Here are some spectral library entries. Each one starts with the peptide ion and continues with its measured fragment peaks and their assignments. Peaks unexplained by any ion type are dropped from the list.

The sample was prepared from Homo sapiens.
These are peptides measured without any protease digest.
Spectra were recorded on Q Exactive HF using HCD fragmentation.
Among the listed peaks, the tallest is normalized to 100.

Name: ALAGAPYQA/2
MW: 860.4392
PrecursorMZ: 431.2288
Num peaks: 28
70.066 64 immonium P
84.045 36 immonium Q-NH3
86.097 100 immonium L/I
90.056 15 y1
101.072 45 immonium Q
129.066 6 int AG
136.076 48 immonium Y
157.134 87 a2
169.098 9 int AP
185.129 39 b2
200.104 26 y2-H2O
201.088 29 y2-NH3
218.114 15 y2
226.119 5 int GAP
233.129 20 int PY-CO
261.124 16 int PY
292.130 4 int YQ
297.157 5 int AGAP
313.188 7 b4
332.163 5 int APY
356.230 12 a5
384.225 21 b5
389.183 21 int PYQ
453.283 6 a6
460.220 7 y4-H2O
461.203 6 y4-NH3
478.231 12 y4
481.279 10 b6
Confidence: 0.99